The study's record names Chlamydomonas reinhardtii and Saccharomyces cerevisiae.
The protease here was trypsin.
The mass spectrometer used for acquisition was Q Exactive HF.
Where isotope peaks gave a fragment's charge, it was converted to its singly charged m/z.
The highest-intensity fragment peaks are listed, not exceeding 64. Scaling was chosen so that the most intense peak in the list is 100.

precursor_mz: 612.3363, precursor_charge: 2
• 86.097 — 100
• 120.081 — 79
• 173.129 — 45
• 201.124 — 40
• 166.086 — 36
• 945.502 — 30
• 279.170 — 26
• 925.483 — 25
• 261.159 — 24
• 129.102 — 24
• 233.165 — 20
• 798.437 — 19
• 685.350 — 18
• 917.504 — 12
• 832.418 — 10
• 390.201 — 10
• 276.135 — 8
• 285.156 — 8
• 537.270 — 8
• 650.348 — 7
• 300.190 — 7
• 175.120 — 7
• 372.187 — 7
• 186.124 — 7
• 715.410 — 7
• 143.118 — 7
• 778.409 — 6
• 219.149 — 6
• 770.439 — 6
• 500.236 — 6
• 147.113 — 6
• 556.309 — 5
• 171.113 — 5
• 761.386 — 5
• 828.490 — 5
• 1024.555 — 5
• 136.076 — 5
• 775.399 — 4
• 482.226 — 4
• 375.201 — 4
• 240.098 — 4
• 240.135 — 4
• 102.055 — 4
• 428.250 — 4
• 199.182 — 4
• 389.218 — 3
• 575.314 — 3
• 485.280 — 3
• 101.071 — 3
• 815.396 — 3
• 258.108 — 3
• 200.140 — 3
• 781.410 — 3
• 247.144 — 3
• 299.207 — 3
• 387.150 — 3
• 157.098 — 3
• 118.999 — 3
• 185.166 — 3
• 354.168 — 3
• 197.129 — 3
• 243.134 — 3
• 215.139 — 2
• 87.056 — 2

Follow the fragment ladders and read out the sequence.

The neutral mass of the precursor (m/z 612.3363, 2+) is 1222.658 Da.

b ladder (N-terminus first), start = proton (1.007):
b2 171.113: +170.106 = a mass that would fit A + V, or G + L/I
b3 299.207: +128.094 = K
b4 428.250: +129.043 = E
b5 556.309: +128.059 = Q
b6 685.350: +129.041 = E
b7 798.437: +113.087 = L/I
b8 945.502: +147.065 = F
Subtract the last b ion from the whole peptide (MH+, less water): 260.15 = a mass that would fit F + L/I

From these steps alone: (170.106 Da)KEQELF(260.15 Da). Mass does not tell L from I, so L stands for either.

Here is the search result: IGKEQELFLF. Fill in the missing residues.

170.106: IG, 170.106 by calculation
260.15: LF, 260.152 by calculation
Calculated mass 1222.660 Da; observed 1222.658 Da.

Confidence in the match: high
Peak annotations: 86.097 (imm. L/I), 101.071 (imm. Q), 102.055 (imm. E), 120.081 (imm. F), 143.118 (a(2)), 166.086 (y(1)), 171.113 (b(2)), 186.124 (internal GK), 215.139 (internal EL-CO), 240.098 (internal EQ-H2O), 243.134 (internal EL), 258.108 (internal EQ), 261.159 (y(2)-H2O), 279.170 (y(2)), 299.207 (b(3)), 387.150 (internal EQE), 390.201 (internal ELF), 428.250 (b(4)), 500.236 (internal EQEL), 556.309 (b(5)), 685.350 (b(6)), 770.439 (a(7)), 778.409 (y(6)-H2O), 781.410 (b(7)-NH3), 798.437 (b(7)), 917.504 (a(8)), 945.502 (b(8))